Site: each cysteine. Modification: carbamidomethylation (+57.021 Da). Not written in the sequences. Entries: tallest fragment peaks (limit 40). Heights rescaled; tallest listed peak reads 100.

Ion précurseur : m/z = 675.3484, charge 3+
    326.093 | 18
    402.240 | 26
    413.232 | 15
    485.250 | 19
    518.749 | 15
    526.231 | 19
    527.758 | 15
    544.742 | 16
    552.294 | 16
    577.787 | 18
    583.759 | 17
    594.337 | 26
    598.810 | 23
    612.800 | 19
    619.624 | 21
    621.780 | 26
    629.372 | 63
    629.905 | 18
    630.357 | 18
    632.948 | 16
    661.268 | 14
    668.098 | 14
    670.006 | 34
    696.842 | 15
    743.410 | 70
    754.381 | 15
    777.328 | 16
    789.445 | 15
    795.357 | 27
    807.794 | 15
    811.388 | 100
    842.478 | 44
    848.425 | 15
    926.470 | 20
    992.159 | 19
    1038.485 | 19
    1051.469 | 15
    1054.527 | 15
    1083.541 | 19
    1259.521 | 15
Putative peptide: IKNNDPELEEVNLNNIR
Posterior probability: 0.90
Chemical formula: C85H142N26O31; Theoretical neutral mass: 2023.0334 Da; Mass error: -5.0 ppm; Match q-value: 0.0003; Protein match: Tropomodulin-1 (Tmod1, P49813); Residues: 190-206; Species: Mus musculus; Neutral mass: 2023.023 Da; Order not fixed by the main ion series: I1-E7, L8-E10, L13-N14, N15-R17
Annotated peaks: 402.240 y3; 629.372 y5; 743.410 y6; 842.478 y7; 811.388 b7; 413.232 y7-17^2+; 1083.541 y9-17; 598.810 y10-17^2+; 518.749 b9-17^2+

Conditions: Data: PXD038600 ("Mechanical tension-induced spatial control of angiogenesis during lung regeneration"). The analysed material came from Mus musculus. Experimental condition: strain: C57BL/6; material: lung; extract: extracellular matrix. Cleaved with trypsin. Mass spectrometer: Q Exactive HF.